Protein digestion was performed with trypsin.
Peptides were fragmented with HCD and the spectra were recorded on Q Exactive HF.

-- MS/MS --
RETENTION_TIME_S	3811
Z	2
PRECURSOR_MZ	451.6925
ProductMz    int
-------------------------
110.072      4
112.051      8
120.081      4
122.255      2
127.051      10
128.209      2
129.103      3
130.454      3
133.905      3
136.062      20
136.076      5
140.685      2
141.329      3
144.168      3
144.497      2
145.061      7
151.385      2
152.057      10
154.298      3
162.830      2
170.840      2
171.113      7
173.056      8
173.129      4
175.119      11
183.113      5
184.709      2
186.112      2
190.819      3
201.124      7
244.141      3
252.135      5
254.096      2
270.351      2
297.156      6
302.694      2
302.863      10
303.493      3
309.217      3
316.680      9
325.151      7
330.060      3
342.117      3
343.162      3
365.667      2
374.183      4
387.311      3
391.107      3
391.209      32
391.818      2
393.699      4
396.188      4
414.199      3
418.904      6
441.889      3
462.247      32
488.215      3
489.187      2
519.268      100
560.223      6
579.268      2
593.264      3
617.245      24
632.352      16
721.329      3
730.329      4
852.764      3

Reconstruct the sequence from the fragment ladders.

Precursor: m/z 451.6925; charge: 2+; neutral mass: 901.370 Da.

y series (read from the C-terminus; start 19.018, water plus a proton):
y1 175.119: +156.101 = R
y2 342.117: +166.998 = S(+79.97)
y3 489.187: +147.070 = F
y4 560.223: +71.036 = A
y5 617.245: +57.022 = G
y6 730.329: +113.084 = L/I
Intact peptide (MH+) less the final y ion: 172.05 = possibly D + G

Starting from a proton (1.007), the b series reads from the N-terminus:
b2 173.056: +172.049 = possibly D + G
b4 343.162: +170.106 = possibly A + V, or G + L/I
b5 414.199: +71.037 = A
Remainder from the last b ion to MH+ minus water: 470.17 = residues left unassigned

That gives [gap 172.049]LGAFS[+79.9663]R; these steps do not settle the rest. Read L as L or I.

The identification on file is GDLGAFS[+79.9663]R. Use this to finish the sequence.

- GD: calculated 172.048, observed 172.049
Total: 901.369 Da calculated, 901.370 Da from the precursor.

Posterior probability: 0.99
Peaks accounted for: {"immonium F": 120.08, "a2": 145.06, "LG internal": 171.11, "b2": 173.06, "y1": 175.12, "y2-H3PO4": 244.14, "y6-H3PO4(2+)": 316.68, "b4-H2O": 325.15, "y2": 342.12, "b4": 343.16, "y6(2+)": 365.67, "y3-H3PO4": 391.21, "b5-H2O": 396.19, "b5": 414.20, "y4-H3PO4": 462.25, "y3": 489.19, "y5-H3PO4": 519.27, "y4": 560.22, "y5": 617.25, "y6-H3PO4": 632.35, "y6": 730.33}